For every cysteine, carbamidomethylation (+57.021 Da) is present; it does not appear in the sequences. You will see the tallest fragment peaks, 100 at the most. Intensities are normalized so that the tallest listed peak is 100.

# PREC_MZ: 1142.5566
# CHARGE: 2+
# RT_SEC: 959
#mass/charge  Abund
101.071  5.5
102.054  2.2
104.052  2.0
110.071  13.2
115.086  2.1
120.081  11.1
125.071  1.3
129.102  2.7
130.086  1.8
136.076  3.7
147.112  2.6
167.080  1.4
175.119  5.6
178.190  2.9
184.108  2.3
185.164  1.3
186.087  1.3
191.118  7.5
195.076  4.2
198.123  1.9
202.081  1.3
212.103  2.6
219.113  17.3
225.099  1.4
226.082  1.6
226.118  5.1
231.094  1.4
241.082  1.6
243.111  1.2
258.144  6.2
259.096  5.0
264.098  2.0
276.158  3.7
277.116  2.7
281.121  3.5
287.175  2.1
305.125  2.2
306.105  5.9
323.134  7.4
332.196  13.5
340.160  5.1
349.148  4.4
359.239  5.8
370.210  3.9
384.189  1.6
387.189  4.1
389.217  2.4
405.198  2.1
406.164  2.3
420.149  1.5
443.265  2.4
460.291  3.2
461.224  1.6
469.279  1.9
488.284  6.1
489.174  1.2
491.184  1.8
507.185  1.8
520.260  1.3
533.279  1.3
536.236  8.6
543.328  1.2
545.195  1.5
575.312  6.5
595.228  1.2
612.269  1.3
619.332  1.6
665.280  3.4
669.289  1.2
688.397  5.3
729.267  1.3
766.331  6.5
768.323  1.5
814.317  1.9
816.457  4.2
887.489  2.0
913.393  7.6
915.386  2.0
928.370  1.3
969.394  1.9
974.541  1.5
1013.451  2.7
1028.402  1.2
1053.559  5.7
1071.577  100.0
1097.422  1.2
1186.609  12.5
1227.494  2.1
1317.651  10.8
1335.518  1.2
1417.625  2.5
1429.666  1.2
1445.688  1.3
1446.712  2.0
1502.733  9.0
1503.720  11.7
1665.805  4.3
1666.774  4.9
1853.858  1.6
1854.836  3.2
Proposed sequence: AFLVGMYGQMDPSAQISEALR - almost certain, 99%
PTMs: none | Calculated monoisotopic mass: 2283.1028 Da | Mass error: -1.8 ppm | Matched intensity: 56% | Backbone bonds with an ion: 17 of 20 | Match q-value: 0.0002 | Neutral mass: 2283.099 Da
Peak assignments: {"175.119": "y1", "359.239": "y3", "575.312": "y5", "688.397": "y6", "816.457": "y7", "887.489": "y8", "974.541": "y9", "1071.577": "y10", "1186.609": "y11", "1317.651": "y12", "1445.688": "y13", "1502.733": "y14", "1665.805": "y15", "1853.858": "y17", "219.113": "b2", "332.196": "b3", "488.284": "b5", "619.332": "b6", "1053.559": "y10-H2O", "191.118": "a2", "460.291": "a5", "186.087": "int. GQ", "349.148": "int. YGQ", "384.189": "int. PSAQ", "101.071": "imm. Q", "102.054": "imm. E", "104.052": "imm. M", "120.081": "imm. F", "136.076": "imm. Y"}

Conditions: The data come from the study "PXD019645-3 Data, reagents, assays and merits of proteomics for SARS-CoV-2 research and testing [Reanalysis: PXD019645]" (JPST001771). Experimental condition: material: cells. Proteolysis: trypsin. Which instrument? Orbitrap Fusion Lumos.